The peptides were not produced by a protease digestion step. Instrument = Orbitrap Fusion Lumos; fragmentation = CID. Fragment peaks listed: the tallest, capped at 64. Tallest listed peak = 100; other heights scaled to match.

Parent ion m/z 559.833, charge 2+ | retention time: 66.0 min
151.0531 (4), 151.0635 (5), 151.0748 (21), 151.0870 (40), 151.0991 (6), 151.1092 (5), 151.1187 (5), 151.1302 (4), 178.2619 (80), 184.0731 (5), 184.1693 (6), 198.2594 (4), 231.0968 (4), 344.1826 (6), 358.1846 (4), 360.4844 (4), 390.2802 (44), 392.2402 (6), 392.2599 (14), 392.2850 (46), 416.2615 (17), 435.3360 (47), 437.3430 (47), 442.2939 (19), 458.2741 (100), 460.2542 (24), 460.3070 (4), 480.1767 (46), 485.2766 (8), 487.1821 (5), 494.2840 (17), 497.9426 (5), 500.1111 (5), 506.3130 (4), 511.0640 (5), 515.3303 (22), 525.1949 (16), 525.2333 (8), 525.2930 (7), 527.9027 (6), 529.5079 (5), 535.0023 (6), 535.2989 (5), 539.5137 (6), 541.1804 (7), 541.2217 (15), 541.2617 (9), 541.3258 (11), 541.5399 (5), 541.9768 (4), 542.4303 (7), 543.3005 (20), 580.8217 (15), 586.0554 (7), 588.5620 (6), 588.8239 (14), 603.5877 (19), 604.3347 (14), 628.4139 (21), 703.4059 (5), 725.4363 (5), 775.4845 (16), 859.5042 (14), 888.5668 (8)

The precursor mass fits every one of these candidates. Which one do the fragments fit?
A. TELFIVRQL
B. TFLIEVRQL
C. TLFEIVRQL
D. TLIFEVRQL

A
The counts of b and y ions that match are 11 for A, 6 for B, 7 for C and 6 for D.

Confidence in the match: high
Ion assignments: 416.2615 is y_3 | 515.3303 is y_4 | 628.4139 is y_5 | 775.4845 is y_6 | 888.5668 is y_7 | 231.0968 is b_2 | 344.1826 is b_3 | 604.3347 is b_5 | 703.4059 is b_6 | 859.5042 is b_7 | 494.2840 is b_8++ | 485.2766 is b_8-H2O++